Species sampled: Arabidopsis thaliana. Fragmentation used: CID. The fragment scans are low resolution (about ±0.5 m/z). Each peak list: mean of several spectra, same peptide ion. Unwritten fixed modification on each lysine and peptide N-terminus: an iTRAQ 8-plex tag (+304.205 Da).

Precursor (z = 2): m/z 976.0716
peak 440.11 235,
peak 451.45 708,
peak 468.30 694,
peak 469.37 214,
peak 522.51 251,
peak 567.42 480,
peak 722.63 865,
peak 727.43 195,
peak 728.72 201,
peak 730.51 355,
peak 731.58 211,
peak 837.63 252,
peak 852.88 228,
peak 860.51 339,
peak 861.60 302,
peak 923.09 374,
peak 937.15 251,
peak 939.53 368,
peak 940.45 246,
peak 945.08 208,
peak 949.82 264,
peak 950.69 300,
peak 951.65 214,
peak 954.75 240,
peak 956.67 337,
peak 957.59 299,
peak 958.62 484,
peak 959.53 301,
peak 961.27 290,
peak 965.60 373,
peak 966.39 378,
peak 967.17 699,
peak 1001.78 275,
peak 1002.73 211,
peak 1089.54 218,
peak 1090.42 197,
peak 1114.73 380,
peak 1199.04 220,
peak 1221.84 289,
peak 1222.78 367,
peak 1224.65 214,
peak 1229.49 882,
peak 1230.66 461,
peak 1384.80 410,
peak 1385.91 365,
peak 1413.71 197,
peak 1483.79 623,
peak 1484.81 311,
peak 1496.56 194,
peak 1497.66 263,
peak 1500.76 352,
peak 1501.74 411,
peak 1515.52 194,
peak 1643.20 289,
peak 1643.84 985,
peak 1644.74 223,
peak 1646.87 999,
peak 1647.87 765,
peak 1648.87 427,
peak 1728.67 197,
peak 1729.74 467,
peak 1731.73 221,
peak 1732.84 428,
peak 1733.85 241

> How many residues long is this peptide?
Length: 12 residues.

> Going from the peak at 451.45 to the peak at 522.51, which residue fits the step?
Observed difference: 71.06. Matching residue: alanine (A). Residue mass: 71.04.

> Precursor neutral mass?
Neutral mass: 1950.129 Da; formula: (m/z − 1.00728) × 2.

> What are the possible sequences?
YVYGTILDSIAK
Probability: 0.99

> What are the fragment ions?
y4 (722.63), y1 (451.45), prec-H2O^2 (967.17), b1 (468.30), y11 (1483.79), b2 (567.42), b11 M+1 (1501.74), y10 (1384.80), b7 (1114.73), y10 M+1 (1385.91), b3 (730.51), b11 (1500.76), y11 M+1 (1484.81), y6 (950.69), y9 (1221.84), b6 (1001.78), y5 (837.63), y2 (522.51), y6 M+1 (951.65), b1 M+1 (469.37), b3 M+1 (731.58), b6 M+1 (1002.73)

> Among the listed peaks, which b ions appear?
b1, b2, b3, b6, b7 and b11.

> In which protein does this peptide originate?
Carotenoid 9,10(9',10')-cleavage dioxygenase 1 (CCD1, O65572), residues 415 to 426.